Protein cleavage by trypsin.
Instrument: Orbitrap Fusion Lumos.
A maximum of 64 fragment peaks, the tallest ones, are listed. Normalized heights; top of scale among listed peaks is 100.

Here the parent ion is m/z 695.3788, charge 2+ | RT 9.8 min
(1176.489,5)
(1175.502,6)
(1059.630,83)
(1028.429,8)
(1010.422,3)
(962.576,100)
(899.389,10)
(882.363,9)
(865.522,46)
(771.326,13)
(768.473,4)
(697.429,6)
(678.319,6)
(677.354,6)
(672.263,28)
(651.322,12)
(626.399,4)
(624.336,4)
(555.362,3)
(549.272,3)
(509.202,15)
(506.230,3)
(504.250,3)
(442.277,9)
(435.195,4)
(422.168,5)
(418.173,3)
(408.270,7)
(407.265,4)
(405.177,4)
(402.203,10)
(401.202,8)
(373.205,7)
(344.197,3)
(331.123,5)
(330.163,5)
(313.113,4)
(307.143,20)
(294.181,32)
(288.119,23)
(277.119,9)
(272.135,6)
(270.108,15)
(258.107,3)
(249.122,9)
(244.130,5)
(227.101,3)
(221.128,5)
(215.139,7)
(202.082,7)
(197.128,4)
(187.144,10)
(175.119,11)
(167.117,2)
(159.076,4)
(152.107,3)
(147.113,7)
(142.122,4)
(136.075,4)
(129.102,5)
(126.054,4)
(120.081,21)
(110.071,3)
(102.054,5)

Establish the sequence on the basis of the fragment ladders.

Neutral precursor mass: 1388.743 Da, from m/z 695.3788 at charge 2+.

From a start of water plus a proton (19.018), the y ions read from the C-terminal end:
y1 175.119: +156.101 = R
y(n) 442.277: +267.158 = a gap that this step does not resolve
y(n) 555.362: +113.085 = L/I
y(n) 626.399: +71.037 = A
y(n) 697.429: +71.030 = A
y(n) 768.473: +71.044 = A
y(n) 865.522: +97.049 = P
y(n) 962.576: +97.054 = P
y(n) 1059.630: +97.054 = P
Interval from the last y ion to the full peptide (MH+): 330.12 = a gap that this step does not resolve

Here is the b series, read from the N-terminus and starting from a proton (1.007):
b2 202.082: +201.075 = a gap consistent with N + S
b3 331.123: +129.041 = E

Partial sequence: [201.075 Da]EPPPAAAL[267.158 Da]R. Any L could be I.

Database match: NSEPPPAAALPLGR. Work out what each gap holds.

NS accounts for the 201.075 gap (calc. 201.075).
PLG accounts for the 267.158 gap (calc. 267.158).
Total: 1388.741 Da calculated, 1388.743 Da from the precursor.

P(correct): 0.99
Fragment assignments:
* 962.58 = y10+
* 1059.63 = y11+
* 865.52 = y9+
* 175.12 = y1+
* 442.28 = y4+
* 202.08 = b2+
* 697.43 = y7+
* 331.12 = b3+
* 102.05 = Imm-E
* 768.47 = y8+
* 313.11 = b3-H2O+
* 626.40 = y6+
* 555.36 = y5+
* 227.10 = internal-EP